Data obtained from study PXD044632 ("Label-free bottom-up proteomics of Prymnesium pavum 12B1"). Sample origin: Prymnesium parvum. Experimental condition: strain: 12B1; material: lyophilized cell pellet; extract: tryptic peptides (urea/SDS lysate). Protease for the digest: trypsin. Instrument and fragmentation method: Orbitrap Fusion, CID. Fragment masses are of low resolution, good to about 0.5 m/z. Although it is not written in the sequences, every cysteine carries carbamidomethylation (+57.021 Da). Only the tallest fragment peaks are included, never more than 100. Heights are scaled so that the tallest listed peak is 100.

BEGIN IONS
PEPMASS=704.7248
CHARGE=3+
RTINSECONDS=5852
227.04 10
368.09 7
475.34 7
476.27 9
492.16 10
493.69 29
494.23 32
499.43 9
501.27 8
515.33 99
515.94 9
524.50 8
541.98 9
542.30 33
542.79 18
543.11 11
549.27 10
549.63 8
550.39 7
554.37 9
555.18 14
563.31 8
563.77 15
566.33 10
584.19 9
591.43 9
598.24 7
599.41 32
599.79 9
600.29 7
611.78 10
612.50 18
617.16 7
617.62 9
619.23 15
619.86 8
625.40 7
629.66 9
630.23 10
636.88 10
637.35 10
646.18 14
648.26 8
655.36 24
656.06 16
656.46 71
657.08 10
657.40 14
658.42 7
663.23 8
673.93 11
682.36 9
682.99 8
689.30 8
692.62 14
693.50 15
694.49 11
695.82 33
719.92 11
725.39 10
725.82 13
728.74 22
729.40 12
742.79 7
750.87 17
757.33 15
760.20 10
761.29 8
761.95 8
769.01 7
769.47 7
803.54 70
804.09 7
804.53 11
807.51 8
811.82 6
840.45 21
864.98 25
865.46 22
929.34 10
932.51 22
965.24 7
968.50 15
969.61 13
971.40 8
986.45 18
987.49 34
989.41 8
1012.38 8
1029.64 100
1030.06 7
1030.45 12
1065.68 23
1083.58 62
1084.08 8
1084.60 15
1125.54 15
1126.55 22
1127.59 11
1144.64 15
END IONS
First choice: AALKDLIDKDPEFGPTLLR (0.99)
Modified residues: none; Molecular formula: C96H158N24O29; Calculated monoisotopic mass: 2111.1627 Da; Matched intensity: 40%; Bond coverage: 11 of 18; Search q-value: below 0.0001; From protein: Cytochrome c peroxidase, mitochondrial (AB1Y20_011687, A0AB34IJ87); Location: 57-75; Species: Prymnesium parvum; Measured neutral mass: 2111.153 Da; Residues the ladder does not order: A1-K4, P15-R19
Identified fragments: 501.27 [y13³⁺] | 515.33 [y9²⁺] | 542.30 [b10²⁺] | 599.41 [y5] | 636.88 [y11²⁺] | 655.36 [b12²⁺] | 656.46 [y6] | 725.39 [b7] | 750.87 [y13²⁺] | 757.33 [b14²⁺] | 803.54 [y7] | 807.51 [y14²⁺] | 840.45 [b8] | 864.98 [y15²⁺] | 932.51 [y8] | 1029.64 [y9] | 1083.58 [b10] | 1144.64 [y10]